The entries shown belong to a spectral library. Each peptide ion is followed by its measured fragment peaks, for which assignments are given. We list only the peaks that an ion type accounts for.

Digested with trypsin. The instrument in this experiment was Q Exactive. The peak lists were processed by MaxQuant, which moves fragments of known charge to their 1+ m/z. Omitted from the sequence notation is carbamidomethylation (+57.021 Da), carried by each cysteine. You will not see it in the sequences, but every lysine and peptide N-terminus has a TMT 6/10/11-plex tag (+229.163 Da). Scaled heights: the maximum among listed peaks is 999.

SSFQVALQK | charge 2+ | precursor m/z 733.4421
-----
120.08  112 immonium F
230.17  999 tag ion
289.21  43 a1
317.20  84 b1
376.24  33 a2
376.28  349 y1
404.23  77 b2
487.31  33 y2-NH3
504.33  111 y2
523.31  51 a3
551.30  73 b3
617.42  85 y3
651.37  63 a4
679.36  229 b4
688.46  97 y4
750.44  33 a5
778.43  43 b5
849.47  54 b6
1465.88  159 p
-----
Chance of being right: 0.99